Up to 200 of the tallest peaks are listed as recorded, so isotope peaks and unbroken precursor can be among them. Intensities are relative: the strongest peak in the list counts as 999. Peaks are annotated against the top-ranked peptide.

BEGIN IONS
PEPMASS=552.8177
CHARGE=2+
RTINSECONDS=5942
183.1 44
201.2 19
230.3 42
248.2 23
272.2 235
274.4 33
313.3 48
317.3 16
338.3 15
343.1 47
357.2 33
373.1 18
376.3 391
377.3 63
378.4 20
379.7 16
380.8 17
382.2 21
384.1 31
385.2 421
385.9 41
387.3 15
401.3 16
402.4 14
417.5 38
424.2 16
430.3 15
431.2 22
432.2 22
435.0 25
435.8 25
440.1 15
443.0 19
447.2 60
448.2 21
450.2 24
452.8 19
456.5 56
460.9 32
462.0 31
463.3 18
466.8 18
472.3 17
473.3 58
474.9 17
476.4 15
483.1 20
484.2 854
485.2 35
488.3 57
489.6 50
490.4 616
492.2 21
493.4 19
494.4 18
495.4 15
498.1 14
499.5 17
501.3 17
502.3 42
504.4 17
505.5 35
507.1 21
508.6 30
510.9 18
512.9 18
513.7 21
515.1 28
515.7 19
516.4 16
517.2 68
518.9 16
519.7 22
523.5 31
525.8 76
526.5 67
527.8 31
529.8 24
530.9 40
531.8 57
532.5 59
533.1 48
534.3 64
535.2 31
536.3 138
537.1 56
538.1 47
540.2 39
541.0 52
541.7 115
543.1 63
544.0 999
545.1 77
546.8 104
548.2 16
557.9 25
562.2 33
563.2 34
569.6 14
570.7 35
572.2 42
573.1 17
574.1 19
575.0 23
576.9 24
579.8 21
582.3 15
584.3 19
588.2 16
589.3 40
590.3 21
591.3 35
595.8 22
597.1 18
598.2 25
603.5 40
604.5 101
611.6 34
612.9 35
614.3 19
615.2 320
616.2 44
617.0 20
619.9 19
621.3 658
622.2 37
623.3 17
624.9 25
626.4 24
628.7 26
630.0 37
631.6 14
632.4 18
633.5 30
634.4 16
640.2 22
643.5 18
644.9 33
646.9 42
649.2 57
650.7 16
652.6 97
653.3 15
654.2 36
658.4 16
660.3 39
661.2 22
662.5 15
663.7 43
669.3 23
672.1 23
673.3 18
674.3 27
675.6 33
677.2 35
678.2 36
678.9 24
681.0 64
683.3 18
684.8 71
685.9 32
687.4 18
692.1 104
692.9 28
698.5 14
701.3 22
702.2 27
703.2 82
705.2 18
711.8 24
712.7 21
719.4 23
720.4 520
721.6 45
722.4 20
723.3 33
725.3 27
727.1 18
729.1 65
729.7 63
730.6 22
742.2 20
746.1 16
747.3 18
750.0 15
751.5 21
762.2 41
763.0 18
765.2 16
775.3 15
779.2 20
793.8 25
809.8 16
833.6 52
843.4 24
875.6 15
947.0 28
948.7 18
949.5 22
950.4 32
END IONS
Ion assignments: 544.0 is precursor-H2O++ | 484.2 is b5 | 621.3 is y3 | 490.4 is y2 | 720.4 is y4 | 385.2 is b4 | 376.3 is y1 | 615.2 is b6 | 272.2 is b3 | 604.5 is y3-NH3 | 703.2 is y4-NH3 | 377.3 is y1 13C | 183.1 is b2-H2O | 616.2 is b6 13C | 622.2 is y3 13C | 485.2 is b5 13C
Putative peptide: (ac)-SAAIVMNK(tmt)
P(correct): 99%
Modifications: acetylation on the N-terminus and a TMT 6/10/11-plex tag on K8
Chemical formula: C45[13C]4H86N11[15N]O14S
Calculated monoisotopic mass: 1103.6212 Da
Precursor mass error: -0.3 ppm
Share of listed intensity explained: 49%
Cleavages seen: 5 of 7
Protein: 40S ribosomal protein S3 (PAPYR_4798, A0ABQ8ULE9)
Position in protein: 2-9
Taxon: Paratrimastix pyriformis
Precursor neutral mass: 1103.621 Da
Order taken from the database: S1-A3

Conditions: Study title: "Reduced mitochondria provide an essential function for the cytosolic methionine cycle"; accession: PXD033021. Sample origin: Paratrimastix pyriformis. Recorded for this sample: material: cells; tmt channels: differential centrifugation subcellular fractions (LOPIT). Proteins were digested with trypsin. Instrument: Orbitrap Fusion, CID. The fragment scans are low resolution (about ±0.5 m/z).